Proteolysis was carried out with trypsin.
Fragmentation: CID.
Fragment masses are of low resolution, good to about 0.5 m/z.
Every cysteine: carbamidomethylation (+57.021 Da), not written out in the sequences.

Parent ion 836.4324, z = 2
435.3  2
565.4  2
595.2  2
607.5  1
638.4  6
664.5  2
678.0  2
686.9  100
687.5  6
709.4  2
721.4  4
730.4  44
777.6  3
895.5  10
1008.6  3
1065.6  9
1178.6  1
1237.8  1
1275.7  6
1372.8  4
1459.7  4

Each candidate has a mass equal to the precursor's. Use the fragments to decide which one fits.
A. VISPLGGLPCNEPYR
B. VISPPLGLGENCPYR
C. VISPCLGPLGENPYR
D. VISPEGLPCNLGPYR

B: VISPPLGLGENCPYR.

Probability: 0.99
Assignments:
mz,ion
435.3,y3
709.4,y5
895.5,y7
1008.6,y8
1065.6,y9
1275.7,y11
638.4,y11++
1372.8,y12
686.9,y12++
1459.7,y13
730.4,y13++
607.5,b6
664.5,b7
777.6,b8
721.4,y13-H2O++